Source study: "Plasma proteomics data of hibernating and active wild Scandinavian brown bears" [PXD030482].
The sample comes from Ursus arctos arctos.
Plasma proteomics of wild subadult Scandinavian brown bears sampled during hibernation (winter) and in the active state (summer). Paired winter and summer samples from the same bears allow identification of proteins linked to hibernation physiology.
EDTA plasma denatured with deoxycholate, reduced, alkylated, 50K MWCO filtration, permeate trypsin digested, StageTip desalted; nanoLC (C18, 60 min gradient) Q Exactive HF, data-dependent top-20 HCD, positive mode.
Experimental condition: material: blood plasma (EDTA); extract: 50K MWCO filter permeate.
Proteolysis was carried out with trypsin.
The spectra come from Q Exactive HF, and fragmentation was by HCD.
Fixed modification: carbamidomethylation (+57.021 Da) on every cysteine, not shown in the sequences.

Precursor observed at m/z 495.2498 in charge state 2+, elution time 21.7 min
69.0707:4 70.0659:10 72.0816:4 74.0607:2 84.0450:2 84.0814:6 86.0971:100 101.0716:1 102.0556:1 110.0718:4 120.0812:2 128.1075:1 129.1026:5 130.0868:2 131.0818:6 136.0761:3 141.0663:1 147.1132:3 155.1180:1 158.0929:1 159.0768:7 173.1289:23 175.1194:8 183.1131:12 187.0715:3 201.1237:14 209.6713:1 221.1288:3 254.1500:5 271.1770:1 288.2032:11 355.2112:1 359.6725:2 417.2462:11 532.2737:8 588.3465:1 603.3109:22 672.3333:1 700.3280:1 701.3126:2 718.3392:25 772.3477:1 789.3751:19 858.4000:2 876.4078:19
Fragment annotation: y1+ +R at 175.12; y2+ +L at 288.20; y3+ +E at 417.25; y4+ +D at 532.27; y5+ +A at 603.31; y6+ +N[Deamidated] at 718.34; y6++ at 359.67; y7+ +A at 789.38; y8+ +S at 876.41; b2+ +IS at 201.12; y1-NH3+ at 158.09; y2-NH3+ at 271.18; y6-H2O+ at 700.33; y6-NH3+ at 701.31; y7-NH3+ at 772.35; y8-H2O+ at 858.40; b2-H2O+ at 183.11; b3-H2O+ at 254.15; a2+ at 173.13; int SA-CO at 131.08; int SA-H2O at 141.07; int SA at 159.08; int AN[Deamidated] at 187.07; E-H2O immonium at 84.05; L/I immonium at 86.10; E immonium at 102.06
Peptide matches:
1. ISAN[Deamidated]ADELR, confident, 99%
Elemental formula: C40H68N12O17
Bonds covered: 8 of 8
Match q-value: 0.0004
Precursor neutral mass: 988.485 Da
Residues whose order the peaks leave open: none